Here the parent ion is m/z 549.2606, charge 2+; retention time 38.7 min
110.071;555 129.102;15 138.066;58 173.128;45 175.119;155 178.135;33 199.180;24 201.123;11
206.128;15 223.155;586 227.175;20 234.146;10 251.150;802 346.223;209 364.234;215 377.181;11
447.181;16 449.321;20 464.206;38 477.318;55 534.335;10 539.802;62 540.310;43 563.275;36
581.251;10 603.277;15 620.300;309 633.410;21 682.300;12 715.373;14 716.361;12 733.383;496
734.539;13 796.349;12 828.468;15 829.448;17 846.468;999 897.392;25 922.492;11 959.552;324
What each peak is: 581.251 (y5), 682.300 (y6 +T), 796.349 (y7 +N), 897.392 (y8 +T), 201.123 (b2 +SL), 129.102 (y1-H2O), 173.128 (a2)
Proposed sequence: SLTNTFGDDK (confidence 90%)
Modified residues: none; Molecular formula: C46H72N12O19; Calculated monoisotopic mass: 1096.5037 Da; Share of listed intensity explained: 2%; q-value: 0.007; From protein: DIS3-like exonuclease 2 (Dis3l2, A0A0G2K6W6); Taxon: Rattus norvegicus; Precursor neutral mass: 1096.507 Da

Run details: Sample from Rattus norvegicus. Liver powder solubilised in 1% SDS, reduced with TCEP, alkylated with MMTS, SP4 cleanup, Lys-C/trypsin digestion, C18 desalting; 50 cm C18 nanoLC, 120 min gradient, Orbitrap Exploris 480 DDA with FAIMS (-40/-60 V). Sample conditions: strain: BXH6 recombinant inbred; material: liver; genotype: wild type. Cleavage enzyme: trypsin. Setup: Orbitrap Exploris 480, HCD.